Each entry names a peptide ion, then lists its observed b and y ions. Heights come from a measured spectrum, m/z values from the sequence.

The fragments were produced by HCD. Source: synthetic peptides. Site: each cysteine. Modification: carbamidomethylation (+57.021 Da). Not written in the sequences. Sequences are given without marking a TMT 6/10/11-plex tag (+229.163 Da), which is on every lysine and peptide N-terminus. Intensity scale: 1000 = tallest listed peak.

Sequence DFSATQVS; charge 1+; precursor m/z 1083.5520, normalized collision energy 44
BEGIN PEAKS
Masse 106.050, Int. 10 <y1>
Masse 345.197, Int. 1000 <b1>
Masse 492.266, Int. 300 <b2>
Masse 579.298, Int. 430 <b3>
Masse 650.335, Int. 160 <b4>
Masse 751.382, Int. 50 <b5>
Masse 879.441, Int. 10 <b6>
END PEAKS

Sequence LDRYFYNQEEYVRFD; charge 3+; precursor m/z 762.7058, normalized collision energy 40
BEGIN PEAKS
Masse 134.045, Int. 26 <y1>
Masse 281.113, Int. 141 <y2>
Masse 307.695, Int. 269 <b3²⁺>
Masse 343.254, Int. 1000 <b1>
Masse 350.177, Int. 141 <y5²⁺>
Masse 389.226, Int. 51 <b4²⁺>
Masse 437.214, Int. 179 <y3>
Masse 458.281, Int. 385 <b2>
Masse 462.761, Int. 179 <b5²⁺>
Masse 536.283, Int. 192 <y4>
Masse 544.292, Int. 115 <b6²⁺>
Masse 601.314, Int. 308 <b7²⁺>
Masse 614.382, Int. 38 <b3>
Masse 665.343, Int. 333 <b8²⁺>
Masse 699.346, Int. 346 <y5>
Masse 729.864, Int. 641 <b9²⁺>
Masse 794.386, Int. 731 <b10²⁺>
Masse 828.389, Int. 295 <y6>
Masse 875.917, Int. 179 <b11²⁺>
Masse 914.918, Int. 103 <y13²⁺>
Masse 924.514, Int. 38 <b5>
Masse 957.431, Int. 167 <y7>
Masse 1085.490, Int. 103 <y8>
Masse 1199.533, Int. 128 <y9>
Masse 1201.620, Int. 64 <b7>
Masse 1362.596, Int. 64 <y10>
END PEAKS

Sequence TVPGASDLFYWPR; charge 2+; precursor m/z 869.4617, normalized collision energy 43
BEGIN PEAKS
Masse 175.119, Int. 130 <y1>
Masse 272.172, Int. 260 <y2>
Masse 331.218, Int. 1000 <b1>
Masse 430.286, Int. 420 <b2>
Masse 458.251, Int. 90 <y3>
Masse 584.361, Int. 70 <b4>
Masse 621.314, Int. 60 <y4>
Masse 655.398, Int. 50 <b5>
Masse 742.430, Int. 20 <b6>
Masse 768.383, Int. 50 <y5>
Masse 857.457, Int. 290 <b7>
Masse 881.467, Int. 360 <y6>
Masse 970.541, Int. 110 <b8>
Masse 1117.609, Int. 40 <b9>
Masse 1154.563, Int. 20 <y9>
Masse 1211.584, Int. 40 <y10>
Masse 1308.637, Int. 230 <y11>
Masse 1407.706, Int. 20 <y12>
END PEAKS

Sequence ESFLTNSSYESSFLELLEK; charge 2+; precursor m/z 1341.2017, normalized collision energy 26
BEGIN PEAKS
Masse 359.213, Int. 400 <b1>
Masse 376.276, Int. 1000 <y1>
Masse 446.245, Int. 200 <b2>
Masse 505.318, Int. 560 <y2>
Masse 593.313, Int. 460 <b3>
Masse 618.402, Int. 710 <y3>
Masse 706.397, Int. 940 <b4>
Masse 731.486, Int. 800 <y4>
Masse 807.445, Int. 830 <b5>
Masse 860.529, Int. 650 <y5>
Masse 921.488, Int. 610 <b6>
Masse 973.613, Int. 390 <y6>
Masse 1008.520, Int. 520 <b7>
Masse 1095.552, Int. 340 <b8>
Masse 1120.682, Int. 240 <y7>
Masse 1207.714, Int. 390 <y8>
Masse 1258.615, Int. 490 <b9>
Masse 1294.746, Int. 910 <y9>
Masse 1387.658, Int. 730 <b10>
Masse 1423.788, Int. 520 <y10>
Masse 1474.690, Int. 370 <b11>
Masse 1561.722, Int. 120 <b12>
Masse 1586.852, Int. 320 <y11>
Masse 1673.884, Int. 290 <y12>
Masse 1708.790, Int. 120 <b13>
Masse 1760.916, Int. 330 <y13>
Masse 1821.874, Int. 180 <b14>
Masse 1874.958, Int. 180 <y14>
Masse 1950.917, Int. 160 <b15>
Masse 1976.006, Int. 230 <y15>
END PEAKS

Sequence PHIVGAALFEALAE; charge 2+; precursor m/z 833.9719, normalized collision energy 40
BEGIN PEAKS
Masse 148.060, Int. 80 <y1>
Masse 219.098, Int. 100 <y2>
Masse 438.269, Int. 1000 <b7²⁺>
Masse 464.282, Int. 260 <b2>
Masse 494.811, Int. 200 <b8²⁺>
Masse 568.345, Int. 20 <b9²⁺>
Masse 577.366, Int. 230 <b3>
Masse 676.434, Int. 140 <b4>
Masse 733.456, Int. 90 <b5>
Masse 804.493, Int. 160 <b6>
Masse 875.530, Int. 340 <b7>
Masse 988.614, Int. 150 <b8>
END PEAKS

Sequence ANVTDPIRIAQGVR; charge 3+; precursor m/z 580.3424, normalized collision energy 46
BEGIN PEAKS
Masse 175.119, Int. 1000 <y1>
Masse 274.187, Int. 30 <y2>
Masse 301.207, Int. 230 <b1>
Masse 415.250, Int. 510 <b2>
Masse 459.267, Int. 50 <y4>
Masse 505.317, Int. 190 <y9²⁺>
Masse 514.319, Int. 230 <b3>
Masse 530.305, Int. 110 <y5>
Masse 615.366, Int. 140 <b4>
Masse 643.389, Int. 120 <y6>
Masse 730.393, Int. 830 <b5>
Masse 799.490, Int. 50 <y7>
Masse 827.446, Int. 40 <b6>
Masse 940.530, Int. 50 <b7>
Masse 1009.627, Int. 30 <y9>
END PEAKS

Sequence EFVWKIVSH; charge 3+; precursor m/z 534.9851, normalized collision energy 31
BEGIN PEAKS
Masse 156.077, Int. 575 <y1>
Masse 243.109, Int. 489 <y2>
Masse 342.177, Int. 85 <y3>
Masse 359.213, Int. 21 <b1>
Masse 455.261, Int. 43 <y4>
Masse 499.803, Int. 21 <y6²⁺>
Masse 506.281, Int. 64 <b2>
Masse 574.847, Int. 681 <b5²⁺>
Masse 605.350, Int. 85 <b3>
Masse 631.389, Int. 766 <b6²⁺>
Masse 680.923, Int. 1000 <b7²⁺>
Masse 724.439, Int. 809 <b8²⁺>
END PEAKS

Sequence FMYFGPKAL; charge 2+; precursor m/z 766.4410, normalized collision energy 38
BEGIN PEAKS
Masse 377.239, Int. 960 <b1>
Masse 508.279, Int. 900 <b2>
Masse 560.397, Int. 50 <y3>
Masse 657.450, Int. 590 <y4>
Masse 665.375, Int. 460 <b7²⁺>
Masse 671.342, Int. 780 <b3>
Masse 700.894, Int. 280 <b8²⁺>
Masse 714.471, Int. 1000 <y5>
Masse 818.411, Int. 470 <b4>
Masse 861.540, Int. 590 <y6>
Masse 875.432, Int. 340 <b5>
Masse 1024.603, Int. 430 <y7>
Masse 1155.643, Int. 320 <y8>
END PEAKS

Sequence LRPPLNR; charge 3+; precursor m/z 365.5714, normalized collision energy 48
BEGIN PEAKS
Masse 175.119, Int. 1000 <y1>
Masse 250.153, Int. 70 <y4²⁺>
Masse 250.181, Int. 170 <b2²⁺>
Masse 289.162, Int. 270 <y2>
Masse 298.679, Int. 30 <y5²⁺>
Masse 298.708, Int. 260 <b3²⁺>
Masse 343.254, Int. 620 <b1>
Masse 347.234, Int. 50 <b4²⁺>
Masse 376.730, Int. 30 <y6²⁺>
Masse 402.246, Int. 320 <y3>
Masse 499.299, Int. 740 <y4>
Masse 596.352, Int. 340 <y5>
END PEAKS

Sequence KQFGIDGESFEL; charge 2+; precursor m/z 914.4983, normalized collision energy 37
BEGIN PEAKS
Masse 132.102, Int. 40 <y1>
Masse 261.145, Int. 10 <y2>
Masse 574.347, Int. 1000 <b6²⁺>
Masse 587.428, Int. 160 <b1>
Masse 602.858, Int. 230 <b7²⁺>
Masse 667.379, Int. 610 <b8²⁺>
Masse 710.895, Int. 390 <b9²⁺>
Masse 715.487, Int. 90 <b2>
Masse 784.430, Int. 60 <b10²⁺>
Masse 848.951, Int. 60 <b11²⁺>
Masse 862.555, Int. 50 <b3>
Masse 919.577, Int. 80 <b4>
Masse 1032.661, Int. 40 <b5>
Masse 1147.688, Int. 80 <b6>
Masse 1204.709, Int. 20 <b7>
Masse 1333.752, Int. 30 <b8>
Masse 1420.784, Int. 10 <b9>
END PEAKS

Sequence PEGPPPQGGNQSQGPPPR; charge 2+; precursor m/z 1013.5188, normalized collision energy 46
BEGIN PEAKS
Masse 175.119, Int. 110 <y1>
Masse 369.224, Int. 170 <y3>
Masse 456.266, Int. 1000 <b2>
Masse 466.277, Int. 440 <y4>
Masse 513.287, Int. 730 <b3>
Masse 523.299, Int. 250 <y5>
Masse 610.340, Int. 430 <b4>
Masse 651.357, Int. 190 <y6>
Masse 932.504, Int. 220 <b7>
Masse 1037.512, Int. 150 <y10>
Masse 1094.534, Int. 220 <y11>
Masse 1319.645, Int. 390 <y13>
Masse 1416.698, Int. 210 <y14>
Masse 1513.751, Int. 240 <y15>
Masse 1570.772, Int. 340 <y16>
END PEAKS